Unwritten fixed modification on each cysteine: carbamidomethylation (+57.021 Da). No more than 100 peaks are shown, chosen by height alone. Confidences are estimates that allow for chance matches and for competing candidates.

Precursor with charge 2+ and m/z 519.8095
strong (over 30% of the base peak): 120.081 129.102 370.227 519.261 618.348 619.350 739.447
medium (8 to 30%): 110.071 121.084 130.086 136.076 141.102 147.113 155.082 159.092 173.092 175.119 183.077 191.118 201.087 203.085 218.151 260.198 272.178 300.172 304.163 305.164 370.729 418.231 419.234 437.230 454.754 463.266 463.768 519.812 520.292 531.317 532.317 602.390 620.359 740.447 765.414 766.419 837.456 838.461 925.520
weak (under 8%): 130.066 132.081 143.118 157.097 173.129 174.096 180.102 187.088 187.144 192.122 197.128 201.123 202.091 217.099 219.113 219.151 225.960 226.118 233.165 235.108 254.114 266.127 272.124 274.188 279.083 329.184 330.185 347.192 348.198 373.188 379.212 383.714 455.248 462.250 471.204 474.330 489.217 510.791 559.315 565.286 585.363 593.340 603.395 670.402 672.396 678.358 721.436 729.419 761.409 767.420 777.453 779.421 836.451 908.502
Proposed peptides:
  LWHQLTLK (prob. 99%)
Modifications: none
Theoretical neutral mass: 1037.6022 Da
Cleavages seen: 6 of 7
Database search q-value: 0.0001
Measured neutral mass: 1037.604 Da
Stretches of unproven order: L5-T6
Annotation:
110.071: Imm-H
129.102: y1-H2O
130.086: y1-NH3
147.113: y1
159.092: Imm-W
260.198: y2
272.178: a2
300.172: b2
370.227: y6 2+
370.729: y6 2+ isotope
379.212: internal HQL
437.230: b3
454.754: y7-NH3 2+
463.266: y7 2+
463.768: y7 2+ isotope
474.330: y4
519.812: precursor 2+
565.286: b4
585.363: y5-NH3
602.390: y5
603.395: y5 isotope
721.436: y6-H2O
739.447: y6
740.447: y6 isotope
761.409: b6-H2O
779.421: b6
908.502: y7-NH3
925.520: y7
Likely also present: EAAFSLAEAK [z=2] - b2 201.087, y2 218.151, b3 272.124, y3 347.192, y4 418.231, y5 531.317, y6 618.348, y7 765.414, y8 836.451

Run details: Source species: Scophthalmus maximus. The sample: material: liver lipid droplets; time: 48 hours post-injection; treatment: PBS injection (control). The peptides result from digestion with trypsin. Precursors were fragmented using HCD; instrument: Q Exactive HF.